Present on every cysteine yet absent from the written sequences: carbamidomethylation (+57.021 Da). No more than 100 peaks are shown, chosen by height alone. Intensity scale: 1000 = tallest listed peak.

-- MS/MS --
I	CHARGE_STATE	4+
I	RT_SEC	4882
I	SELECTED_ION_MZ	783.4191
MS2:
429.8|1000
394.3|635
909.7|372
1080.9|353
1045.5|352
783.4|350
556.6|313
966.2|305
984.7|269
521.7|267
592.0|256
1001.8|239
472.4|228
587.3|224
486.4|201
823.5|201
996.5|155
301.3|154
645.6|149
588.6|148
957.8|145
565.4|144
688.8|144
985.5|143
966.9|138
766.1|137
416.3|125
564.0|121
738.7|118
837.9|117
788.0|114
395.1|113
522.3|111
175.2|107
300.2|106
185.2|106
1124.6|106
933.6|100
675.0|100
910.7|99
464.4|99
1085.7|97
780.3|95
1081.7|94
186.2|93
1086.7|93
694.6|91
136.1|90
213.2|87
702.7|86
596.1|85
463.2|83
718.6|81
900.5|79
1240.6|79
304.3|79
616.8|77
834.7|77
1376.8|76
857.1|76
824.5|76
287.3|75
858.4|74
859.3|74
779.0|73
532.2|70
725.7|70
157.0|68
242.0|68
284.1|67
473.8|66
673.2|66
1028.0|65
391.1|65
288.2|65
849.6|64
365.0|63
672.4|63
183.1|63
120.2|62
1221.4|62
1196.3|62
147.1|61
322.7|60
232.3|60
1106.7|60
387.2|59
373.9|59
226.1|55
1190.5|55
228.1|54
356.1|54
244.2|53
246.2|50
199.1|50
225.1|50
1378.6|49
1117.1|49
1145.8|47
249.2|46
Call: RVHAHADAIASALGDAVVHDKFFDTVLVR 99%
Molecular formula: C140H220N42O40
Matched intensity: 45%
From protein: Glycine dehydrogenase (decarboxylating) (gcvP, A0QYF7)
Species: Mycolicibacterium smegmatis
Precursor neutral mass: 3129.647 Da
Peaks accounted for:
y1: 175.2
y3: 387.2
y5: 587.3
y7: 849.6
y8: 996.5
y9: 1124.6
y11: 1376.8
y11²⁺: 688.8
y13²⁺: 788.0
y14²⁺: 823.5
y16²⁺: 909.7
y17²⁺: 966.2
y18²⁺: 1001.8
y19²⁺: 1045.5
y20²⁺: 1080.9
b4: 464.4
b5²⁺: 301.3
b6: 672.4
b7²⁺: 394.3
b8: 858.4
b8²⁺: 429.8
b10²⁺: 521.7
b11²⁺: 565.4
y1-H2O: 157.0
a2: 228.1
y4 or b9²⁺: 486.4
imm F: 120.2

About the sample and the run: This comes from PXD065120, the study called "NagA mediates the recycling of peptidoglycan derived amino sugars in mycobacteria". Organism(s): Mycolicibacterium smegmatis. The sample: material: whole cells; medium: Middlebrook 7H9; time: mid-exponential phase (OD600 0.8); genotype: wild type. Enzyme used for proteolysis: trypsin. The peptides were measured on Orbitrap Fusion. Expect fragment mass errors of up to 0.5 m/z.